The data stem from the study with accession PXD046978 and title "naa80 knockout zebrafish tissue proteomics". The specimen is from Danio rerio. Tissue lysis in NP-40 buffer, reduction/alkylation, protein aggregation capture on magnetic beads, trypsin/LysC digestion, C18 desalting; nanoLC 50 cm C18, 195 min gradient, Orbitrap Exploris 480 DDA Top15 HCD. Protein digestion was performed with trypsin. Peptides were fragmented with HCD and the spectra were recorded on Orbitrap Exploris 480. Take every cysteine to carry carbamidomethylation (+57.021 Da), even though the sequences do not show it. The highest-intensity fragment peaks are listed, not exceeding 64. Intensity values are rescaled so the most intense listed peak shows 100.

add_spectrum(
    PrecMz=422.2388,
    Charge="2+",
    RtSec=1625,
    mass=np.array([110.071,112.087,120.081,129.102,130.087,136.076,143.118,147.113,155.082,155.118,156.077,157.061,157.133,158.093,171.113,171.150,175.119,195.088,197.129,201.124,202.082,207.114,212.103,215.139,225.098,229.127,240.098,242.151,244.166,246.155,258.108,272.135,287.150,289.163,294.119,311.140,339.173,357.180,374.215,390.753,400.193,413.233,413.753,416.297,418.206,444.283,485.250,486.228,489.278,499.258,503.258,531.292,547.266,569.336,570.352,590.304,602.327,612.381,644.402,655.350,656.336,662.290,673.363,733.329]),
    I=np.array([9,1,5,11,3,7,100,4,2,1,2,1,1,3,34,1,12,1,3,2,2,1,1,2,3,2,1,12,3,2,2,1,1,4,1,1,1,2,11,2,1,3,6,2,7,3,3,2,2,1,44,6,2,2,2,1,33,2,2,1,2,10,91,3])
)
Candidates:
1. GIAVEQAR: very high, 99%
Mods: none | Error: +2.4 ppm | Intensity explained: 73% | Cleavages seen: 6 of 7 | Protein: Triokinase/FMN cyclase (tkfc, Q08CB4) | Residues: 120-127 | Cleavage: one end was not made by the enzyme
Ion assignments: immonium R-17 (112.09) | a2 (143.12) | y1-17 (158.09) | b2 (171.11) | y1 (175.12) | internal EQ-18 (240.10) | b3 (242.15) | y2 (246.16) | internal EQ (258.11) | internal VEQ (357.18) | y3 (374.22) | prec-18(2+) (413.23) | y4-18 (485.25) | y4-17 (486.23) | y4 (503.26) | y5 (602.33) | y6-18 (655.35) | y6-17 (656.34) | y6 (673.36)